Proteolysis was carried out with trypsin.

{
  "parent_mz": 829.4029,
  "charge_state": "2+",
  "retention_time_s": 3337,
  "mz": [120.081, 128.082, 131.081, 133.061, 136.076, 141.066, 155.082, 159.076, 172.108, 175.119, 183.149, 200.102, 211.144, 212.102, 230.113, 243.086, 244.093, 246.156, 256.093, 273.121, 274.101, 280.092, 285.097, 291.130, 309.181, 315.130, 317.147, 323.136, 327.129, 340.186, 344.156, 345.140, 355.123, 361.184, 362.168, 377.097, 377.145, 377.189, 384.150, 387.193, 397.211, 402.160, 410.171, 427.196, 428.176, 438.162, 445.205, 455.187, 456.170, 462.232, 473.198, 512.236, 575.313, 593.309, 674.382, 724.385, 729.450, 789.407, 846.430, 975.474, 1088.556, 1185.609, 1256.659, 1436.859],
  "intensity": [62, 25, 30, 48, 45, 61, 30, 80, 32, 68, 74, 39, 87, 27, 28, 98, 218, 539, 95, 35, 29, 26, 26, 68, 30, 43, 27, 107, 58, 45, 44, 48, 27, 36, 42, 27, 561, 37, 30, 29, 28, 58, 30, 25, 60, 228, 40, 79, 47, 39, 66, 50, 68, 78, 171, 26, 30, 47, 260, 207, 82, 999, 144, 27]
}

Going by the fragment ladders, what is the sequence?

The precursor, m/z 829.4029 with charge state 2+, has neutral mass 1656.791 Da.

y series (read from the C-terminus; start 19.018, water plus a proton):
y1 175.119: +156.101 = R
y2 246.156: +71.037 = A
y3 361.184: +115.028 = D
y4 462.232: +101.048 = T
y5 575.313: +113.081 = L/I
y6 674.382: +99.069 = V
y7 789.407: +115.025 = D
y8 846.430: +57.023 = G
y9 975.474: +129.044 = E
y10 1088.556: +113.082 = L/I
y11 1185.609: +97.053 = P
Gap from the last y ion to MH+: 472.19 = an open gap

b series, reading in from the N-terminus, initial value a proton (1.007):
b2 159.076: +158.069 = possibly A + S, or G + T (order not shown)
b3 274.101: +115.025 = D
b4 402.160: +128.059 = Q
b5 473.198: +71.038 = A

These steps get as far as [gap 158.069]DQAPLEGDVLTDAR, leaving the gaps open. L stands for leucine or isoleucine, which have the same mass.

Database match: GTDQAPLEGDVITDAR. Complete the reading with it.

- GT: calculated 158.069, observed 158.069
Peptide mass: 1656.795 Da (calculated).

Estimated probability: 99%
Peak assignments: {"1185.609": "y11", "246.156": "y2", "846.430": "y8", "244.093": "int DQ", "975.474": "y9", "674.382": "y6", "256.093": "b3-H2O", "211.144": "int PL", "1088.556": "y10", "159.076": "b2", "455.187": "b5-H2O", "593.309": "y11 2+", "183.149": "int PL-CO", "175.119": "y1", "575.313": "y5", "473.198": "b5", "141.066": "b2-H2O", "327.129": "int TDQ-H2O", "402.160": "b4", "512.236": "int PLEGD", "345.140": "int TDQ", "456.170": "b5-NH3", "789.407": "y7", "340.186": "int PLE", "344.156": "y3-NH3", "315.130": "int DQA", "445.205": "y4-NH3", "462.232": "y4", "200.102": "int QA", "361.184": "y3", "172.108": "int QA-CO", "131.081": "a2", "384.150": "b4-H2O", "274.101": "b3"}